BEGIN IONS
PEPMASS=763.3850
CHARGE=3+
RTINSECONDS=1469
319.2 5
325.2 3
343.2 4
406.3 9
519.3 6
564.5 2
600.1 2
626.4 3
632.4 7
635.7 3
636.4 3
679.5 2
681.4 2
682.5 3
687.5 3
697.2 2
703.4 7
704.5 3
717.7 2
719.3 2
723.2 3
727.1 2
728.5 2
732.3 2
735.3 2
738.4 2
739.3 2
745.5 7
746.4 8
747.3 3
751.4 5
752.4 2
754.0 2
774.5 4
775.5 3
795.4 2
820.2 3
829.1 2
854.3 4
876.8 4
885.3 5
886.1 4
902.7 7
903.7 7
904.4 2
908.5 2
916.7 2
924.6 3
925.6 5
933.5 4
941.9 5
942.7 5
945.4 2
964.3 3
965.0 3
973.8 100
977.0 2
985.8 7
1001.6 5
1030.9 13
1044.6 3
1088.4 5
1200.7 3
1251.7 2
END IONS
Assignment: [Formyl]-SINPDEAVAYGAAVQAAILSGDK - fair
Fragment ions: y3 = 319.2, b3-H2O = 325.2, b3 = 343.2, y4 = 406.3, y5 = 519.3, y6 = 632.4, y14^2+ = 682.5, y7 = 703.4, y7 isotope = 704.5, y8 = 774.5, y9 = 902.7, y20^2+ = 973.8, y10 = 1001.6, y21^2+ = 1030.9, y13 = 1200.7

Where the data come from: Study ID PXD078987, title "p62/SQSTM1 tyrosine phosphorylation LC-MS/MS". Material from Homo sapiens was analysed. Conditions of this sample: strain: HEK293T; material: cells; genotype: Flag-p62 with kinase-dead Lck K273R overexpression; treatment: pervanadate; time: 24 h transfection, 20 min pervanadate; extract: anti-Flag immunoprecipitate, in-gel tryptic digest. Digestion: trypsin. Acquisition: CID on LTQ Orbitrap Elite. Fragment m/z values are accurate only to about 0.5.